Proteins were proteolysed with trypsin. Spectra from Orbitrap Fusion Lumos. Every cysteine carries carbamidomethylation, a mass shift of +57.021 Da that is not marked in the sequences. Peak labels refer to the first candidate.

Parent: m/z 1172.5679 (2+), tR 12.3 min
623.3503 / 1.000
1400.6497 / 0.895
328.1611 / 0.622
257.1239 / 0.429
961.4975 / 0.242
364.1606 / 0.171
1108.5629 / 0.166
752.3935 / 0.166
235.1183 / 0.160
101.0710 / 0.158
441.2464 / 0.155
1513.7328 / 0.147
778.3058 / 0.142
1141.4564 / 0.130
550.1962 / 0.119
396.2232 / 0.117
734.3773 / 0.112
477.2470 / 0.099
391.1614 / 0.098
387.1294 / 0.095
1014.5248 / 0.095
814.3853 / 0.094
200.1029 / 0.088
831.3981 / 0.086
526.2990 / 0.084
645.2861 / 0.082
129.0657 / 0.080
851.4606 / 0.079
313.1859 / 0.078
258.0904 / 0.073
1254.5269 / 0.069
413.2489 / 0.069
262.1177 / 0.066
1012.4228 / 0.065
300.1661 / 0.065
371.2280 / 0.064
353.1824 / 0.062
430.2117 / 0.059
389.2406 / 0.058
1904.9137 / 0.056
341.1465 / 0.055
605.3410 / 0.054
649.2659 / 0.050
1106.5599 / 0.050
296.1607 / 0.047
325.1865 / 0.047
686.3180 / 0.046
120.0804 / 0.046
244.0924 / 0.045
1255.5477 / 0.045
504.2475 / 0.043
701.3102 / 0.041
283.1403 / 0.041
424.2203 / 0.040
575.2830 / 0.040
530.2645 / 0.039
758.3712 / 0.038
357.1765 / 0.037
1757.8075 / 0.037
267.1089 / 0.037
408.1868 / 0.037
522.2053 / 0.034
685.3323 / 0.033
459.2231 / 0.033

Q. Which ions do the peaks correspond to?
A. 623.3503 [y5+], 1400.6497 [y11+], 328.1611 [b4+], 257.1239 [b3+], 364.1606 [int. EPH], 752.3935 [y6+], 235.1183 [int. PH], 101.0710 [a2+], 441.2464 [b5+], 1513.7328 [y12+], 778.3058 [int. PCEYVE], 550.1962 [int. PCEY], 734.3773 [y6-H2O+], 477.2470 [int. PHEL], 391.1614 [int. FNE], 1014.5248 [y8+], 200.1029 [int. AQ], 831.3981 [b8+], 526.2990 [y4+], 129.0657 [b2+], 851.4606 [y7+], 313.1859 [int. QAI], 258.0904 [int. PC], 413.2489 [a5+], 262.1177 [int. FN], 300.1661 [a4+], 371.2280 [y3-H2O+], 389.2406 [y3+], 605.3410 [y5-H2O+], 649.2659 [int. PCEYV], 120.0804 [imm F], 244.0924 [int. NE], 504.2475 [int. IFNE], 424.2203 [b5-NH3+], 357.1765 [int. NEL], 267.1089 [int. HE], 685.3323 [b7-NH3+]

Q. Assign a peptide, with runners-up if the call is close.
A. GAQAIFNELPCEYVEPHELK
Estimated probability: 0.99

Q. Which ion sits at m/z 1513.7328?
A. Peak at m/z 1513.7328, assigned y12+: the last 12 residues (LPCEYVEPHELK), charge 1+.